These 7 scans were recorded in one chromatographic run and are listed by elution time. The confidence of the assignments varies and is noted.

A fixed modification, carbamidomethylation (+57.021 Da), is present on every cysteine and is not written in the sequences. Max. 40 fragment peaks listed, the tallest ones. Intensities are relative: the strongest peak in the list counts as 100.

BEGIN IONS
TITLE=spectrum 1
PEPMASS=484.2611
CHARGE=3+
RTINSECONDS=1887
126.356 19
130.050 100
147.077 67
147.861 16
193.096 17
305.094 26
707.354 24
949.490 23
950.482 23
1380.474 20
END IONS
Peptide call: EETEHWLLHKK as its M+1 isotope (25%)
Precursor neutral mass: 1449.761 Da (M+1 peak)
Interpreted peaks: no assignments

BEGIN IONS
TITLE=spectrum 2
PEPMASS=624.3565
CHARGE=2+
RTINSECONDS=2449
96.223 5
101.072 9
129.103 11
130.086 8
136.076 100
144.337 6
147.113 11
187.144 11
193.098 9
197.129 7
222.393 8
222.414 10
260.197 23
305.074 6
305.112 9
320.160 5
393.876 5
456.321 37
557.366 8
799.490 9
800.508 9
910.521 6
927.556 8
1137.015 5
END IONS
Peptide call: VGYQELTPVLK as its M+1 isotope (99%)
Precursor neutral mass: 1246.698 Da (M+1 peak); Stretches of unproven order: V1-Y3, E5-L6, P8-V9
Interpreted peaks: y1 (147.113) | y2 (260.197) | y4 (456.321) | y5 (557.366) | y7 (799.490) | y8 (927.556) | b3 (320.160) | y1-NH3 (130.086) | y8-NH3 (910.521) | a2 (129.103) | PV internal (197.129) | immonium Q (101.072) | immonium Y (136.076)

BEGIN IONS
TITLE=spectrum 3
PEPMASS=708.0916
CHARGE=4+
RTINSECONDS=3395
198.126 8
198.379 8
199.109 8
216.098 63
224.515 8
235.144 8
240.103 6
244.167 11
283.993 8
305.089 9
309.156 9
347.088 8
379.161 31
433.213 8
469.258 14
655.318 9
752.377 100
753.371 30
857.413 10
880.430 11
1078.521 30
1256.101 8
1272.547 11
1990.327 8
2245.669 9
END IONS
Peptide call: TNYVATTAFHEVTGEQPTQPADFFR as its M+2 isotope (90%)
Precursor neutral mass: 2828.337 Da (M+2 peak); Stretches of unproven order: T1-N2, V4-Q16, P17-T18, A21-D22, F23-R25
Interpreted peaks: y3 (469.258) | y5 (655.318) | y6 (752.377) | y7 (880.430) | y9 (1078.521) | b2 (216.098) | b3 (379.161) | PT internal (199.109)

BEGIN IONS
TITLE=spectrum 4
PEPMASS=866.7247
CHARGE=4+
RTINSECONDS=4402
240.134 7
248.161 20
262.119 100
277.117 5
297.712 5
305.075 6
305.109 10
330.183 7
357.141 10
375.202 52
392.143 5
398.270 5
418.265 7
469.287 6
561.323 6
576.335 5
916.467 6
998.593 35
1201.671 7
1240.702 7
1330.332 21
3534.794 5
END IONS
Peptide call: FNLLSASEVSGTGLVHAGAN[+0.9840]LLAGGKPLQVAETLK (45%); FNLLSASEVSGTGLVHAGANLLAGGKPLQVAETLK as its M+1 isotope (15%)
Precursor neutral mass: 3462.870 Da
Interpreted peaks under the best match: y5 (561.323) | y9 (998.593) | y12 (1240.702) | b2 (262.119) | b3 (375.202)

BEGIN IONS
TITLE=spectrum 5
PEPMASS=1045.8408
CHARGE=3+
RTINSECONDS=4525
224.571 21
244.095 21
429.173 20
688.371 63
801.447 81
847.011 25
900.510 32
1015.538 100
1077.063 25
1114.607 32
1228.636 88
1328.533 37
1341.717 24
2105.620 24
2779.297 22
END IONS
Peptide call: NAQDVSLAGSSNSFGDDQLNVDVLAEEAIR as its M+1 isotope (85%)
Precursor neutral mass: 3134.501 Da (M+1 peak); Stretches of unproven order: N1-D4, V5-Q18, A25-R30
Interpreted peaks: y6 (688.371) | y7 (801.447) | y8 (900.510) | y9 (1015.538) | y10 (1114.607) | y11 (1228.636) | y12 (1341.717) | b4 (429.173)

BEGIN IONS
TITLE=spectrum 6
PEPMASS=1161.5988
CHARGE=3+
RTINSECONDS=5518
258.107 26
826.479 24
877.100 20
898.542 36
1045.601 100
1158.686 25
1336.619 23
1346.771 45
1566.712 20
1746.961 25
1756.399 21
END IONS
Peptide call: TSYPAACN[+0.9840]SVETLLVQESALSTIFPAVASALAAK as its M+1 isotope (40%); TSYPAACNSVETLLVQESALSTIFPAVASALAAK as its M+2 isotope (15%); TSYPAACNSVETLLVQ[+0.9840]ESALSTIFPAVASALAAK as its M+1 isotope (5%)
Precursor neutral mass: 3481.775 Da (M+1 peak)
Interpreted peaks under the best match: y10 (898.542) | y11 (1045.601) | y12 (1158.686) | y14 (1346.771) | y18 (1746.961) | QE internal (258.107)

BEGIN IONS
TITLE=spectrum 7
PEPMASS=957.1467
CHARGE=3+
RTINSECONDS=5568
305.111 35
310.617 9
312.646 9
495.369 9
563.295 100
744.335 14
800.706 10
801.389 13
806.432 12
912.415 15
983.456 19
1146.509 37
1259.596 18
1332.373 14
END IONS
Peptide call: GFDPNAAAPEGGLVLSILYASFDPYQR as its M+1 isotope (60%)
Precursor neutral mass: 2868.418 Da (M+1 peak)
Interpreted peaks: y4 (563.295) | y7 (912.415) | y8 (983.456) | y9 (1146.509) | y10 (1259.596) | b8 (744.335)

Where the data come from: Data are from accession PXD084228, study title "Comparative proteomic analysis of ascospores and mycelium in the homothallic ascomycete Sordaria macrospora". organism=Sordaria macrospora. Mycelium (liquid SWG, 4 days) or ascospores (solid SWG, 9-12 days) ground in liquid nitrogen, lysed; 12% SDS-PAGE lanes cut into 6 slices, in-gel digestion, C18 STAGE tips; nanoLC C18 on Q Exactive HF, data-dependent top-10 HCD. Sample details: genotype: wild type; medium: SWG medium. The enzyme used for digestion was trypsin. Note that the data were acquired on Q Exactive HF with HCD fragmentation.